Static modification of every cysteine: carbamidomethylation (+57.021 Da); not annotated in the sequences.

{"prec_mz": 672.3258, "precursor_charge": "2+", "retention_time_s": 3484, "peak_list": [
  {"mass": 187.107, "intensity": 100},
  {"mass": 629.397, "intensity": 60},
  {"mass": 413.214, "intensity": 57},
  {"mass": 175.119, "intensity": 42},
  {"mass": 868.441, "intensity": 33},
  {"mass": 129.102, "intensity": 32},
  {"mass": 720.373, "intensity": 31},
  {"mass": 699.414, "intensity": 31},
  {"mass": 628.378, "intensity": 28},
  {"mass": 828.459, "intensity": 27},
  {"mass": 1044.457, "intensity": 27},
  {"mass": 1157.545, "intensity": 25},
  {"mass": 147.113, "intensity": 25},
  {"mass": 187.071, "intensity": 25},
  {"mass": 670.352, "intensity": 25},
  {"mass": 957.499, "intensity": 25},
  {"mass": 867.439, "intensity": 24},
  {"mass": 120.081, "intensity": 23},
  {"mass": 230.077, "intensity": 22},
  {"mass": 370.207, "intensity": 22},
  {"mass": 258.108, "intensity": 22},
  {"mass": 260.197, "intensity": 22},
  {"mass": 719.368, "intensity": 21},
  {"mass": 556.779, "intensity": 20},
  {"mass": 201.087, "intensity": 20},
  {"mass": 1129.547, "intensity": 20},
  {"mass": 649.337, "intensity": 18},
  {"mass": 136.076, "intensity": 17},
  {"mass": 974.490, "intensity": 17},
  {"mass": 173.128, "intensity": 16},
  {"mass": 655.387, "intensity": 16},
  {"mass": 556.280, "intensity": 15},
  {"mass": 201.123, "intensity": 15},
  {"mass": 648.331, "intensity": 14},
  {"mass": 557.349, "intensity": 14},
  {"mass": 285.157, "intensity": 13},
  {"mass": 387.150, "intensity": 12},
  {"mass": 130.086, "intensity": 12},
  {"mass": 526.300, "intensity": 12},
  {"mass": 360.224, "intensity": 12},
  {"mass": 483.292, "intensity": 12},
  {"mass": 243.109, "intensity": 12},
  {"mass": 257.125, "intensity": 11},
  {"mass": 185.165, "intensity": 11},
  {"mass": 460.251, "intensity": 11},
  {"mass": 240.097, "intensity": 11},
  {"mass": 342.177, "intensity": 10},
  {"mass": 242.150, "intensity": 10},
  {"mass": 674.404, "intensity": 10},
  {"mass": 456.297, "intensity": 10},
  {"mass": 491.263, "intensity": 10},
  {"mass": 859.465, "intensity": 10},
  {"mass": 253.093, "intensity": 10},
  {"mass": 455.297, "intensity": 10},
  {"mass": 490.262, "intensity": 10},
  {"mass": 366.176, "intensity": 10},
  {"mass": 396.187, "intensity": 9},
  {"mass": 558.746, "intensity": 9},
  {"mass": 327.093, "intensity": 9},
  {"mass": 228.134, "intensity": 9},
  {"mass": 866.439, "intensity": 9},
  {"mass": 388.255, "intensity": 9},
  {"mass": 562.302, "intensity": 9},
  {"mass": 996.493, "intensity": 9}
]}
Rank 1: ADAEEEAATRIPA
Assignment confidence: very strong
Mods: none; Chemical formula: C55H90N16O23; Theoretical neutral mass: 1342.6365 Da; Error: +0.4 ppm; Matched intensity: 29%; Bonds covered: 9 of 12; From protein: Cytoplasmic dynein 1 intermediate chain 2 (DYNC1I2, Q13409); Location: 626-638; Protein's organism: Homo sapiens; Precursor neutral mass: 1342.637 Da; Order not fixed by the main ion series: A1-D2, A8-T9, P12-A13
Annotation:
187.071	b2
187.107	y2
240.097	b3-H2O
258.108	b3
387.150	b4
456.297	y4
628.378	y6
699.414	y7
828.459	y8
957.499	y9
1044.457	b10
1129.547	a11
1157.545	b11

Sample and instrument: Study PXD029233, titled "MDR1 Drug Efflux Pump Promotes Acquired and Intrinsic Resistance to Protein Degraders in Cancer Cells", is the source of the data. The origin of the sample is Homo sapiens. The sample: strain: SUM159; material: cancer cells; resistance: MZ1-resistant; extract: total proteome. The protease used was trypsin. Frag. method: HCD.